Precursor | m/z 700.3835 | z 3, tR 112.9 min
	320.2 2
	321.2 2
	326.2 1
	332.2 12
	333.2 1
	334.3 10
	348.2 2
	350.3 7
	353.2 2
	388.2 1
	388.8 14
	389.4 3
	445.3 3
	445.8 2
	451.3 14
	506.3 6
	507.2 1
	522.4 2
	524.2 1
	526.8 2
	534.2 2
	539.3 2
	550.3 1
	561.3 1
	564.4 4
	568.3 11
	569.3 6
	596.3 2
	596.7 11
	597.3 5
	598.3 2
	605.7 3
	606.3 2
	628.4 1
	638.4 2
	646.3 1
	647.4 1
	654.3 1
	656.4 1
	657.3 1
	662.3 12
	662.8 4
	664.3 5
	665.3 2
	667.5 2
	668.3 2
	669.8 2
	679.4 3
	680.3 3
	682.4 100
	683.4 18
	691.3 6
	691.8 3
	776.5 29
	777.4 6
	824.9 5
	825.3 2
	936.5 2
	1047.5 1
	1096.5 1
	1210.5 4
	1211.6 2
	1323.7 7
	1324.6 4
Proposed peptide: NLPPEEQMISALPDIK(+304.21) (0.99)
Modifications: a TMTpro tag on K16
Precursor error: -0.9 ppm
Intensity explained: 33%
Bond coverage: 6 of 15
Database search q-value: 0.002
Protein: Protein phosphatase 1G (PPM1G, O15355)
Organism: Homo sapiens
Measured neutral mass: 2098.129 Da
Order not shown by the fragments: N1-E6, Q7-A11
Labelled peaks: y1 +K(+304.21) = 451.3, y2 +I = 564.4, y3 +D = 679.4, y4 +P = 776.5, y4²⁺ = 388.8, y5²⁺ +L = 445.3, b6 = 680.3, b11 = 1210.5, b11²⁺ = 605.7, b12 +L = 1323.7, b15²⁺ +PDI = 824.9, b11-H2O²⁺ = 596.7, b6-H2O or b12²⁺ = 662.3, y4 M+1 = 777.4, b11 M+1 = 1211.6, b12 M+1 = 1324.6

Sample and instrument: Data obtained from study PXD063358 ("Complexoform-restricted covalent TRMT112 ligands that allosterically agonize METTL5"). The sample material stems from Homo sapiens. The sample: strain: Ramos; material: cells; extract: streptavidin enrichment of probe-labelled proteins (protein-directed ABPP); method: TMT multiplex, MS3, Orbitrap; multiplexed conditions: DMSO or competitors FWG-1A, FWG-1B, FWG-2A, FWG-2B (50 µM, 3 h) followed by alkyne probes FWG-3A, FWG-3B, FWG-4A, FWG-4B (10 µM, 1 h); fraction: 05. The proteins had been digested by trypsin. Peptide fragmentation: CID. MS2 resolution: low (0.5 m/z tolerance).